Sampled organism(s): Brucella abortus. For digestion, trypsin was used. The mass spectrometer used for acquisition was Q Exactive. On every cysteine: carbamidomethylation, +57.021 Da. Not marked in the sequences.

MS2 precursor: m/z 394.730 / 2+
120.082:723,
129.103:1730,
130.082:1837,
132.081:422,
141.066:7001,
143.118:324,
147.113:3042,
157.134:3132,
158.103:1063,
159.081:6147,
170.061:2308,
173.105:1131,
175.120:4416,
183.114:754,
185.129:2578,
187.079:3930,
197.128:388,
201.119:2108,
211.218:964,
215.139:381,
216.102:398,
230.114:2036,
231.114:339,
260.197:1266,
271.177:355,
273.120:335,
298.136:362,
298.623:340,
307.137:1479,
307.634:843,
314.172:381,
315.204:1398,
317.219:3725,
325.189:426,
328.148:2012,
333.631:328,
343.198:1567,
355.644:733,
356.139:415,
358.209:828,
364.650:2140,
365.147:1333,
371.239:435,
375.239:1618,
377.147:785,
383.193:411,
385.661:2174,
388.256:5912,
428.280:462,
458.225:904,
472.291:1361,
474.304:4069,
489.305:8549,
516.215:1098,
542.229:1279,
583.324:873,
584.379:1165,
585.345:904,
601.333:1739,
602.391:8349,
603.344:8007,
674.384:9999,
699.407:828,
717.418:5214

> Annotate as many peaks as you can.
147.113 (y1 +K), 260.197 (y2 +L), 317.219 (y3 +G), 388.256 (y4 +A), 489.305 (y5 +T), 602.391 (y6 +L), 717.418 (y7 +D), 129.103 (y1-H2O), 584.379 (y6-H2O), 699.407 (y7-H2O), 383.193 (b4-H2O), 230.114 (int. TAG), 343.198 (int. LTAG)

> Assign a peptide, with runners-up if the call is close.
ADLTAGLK
Confidence in the match: very high, 99%

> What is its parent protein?
Uncharacterized protein (BruAb1_1798, Q57B70), residues 170 to 177.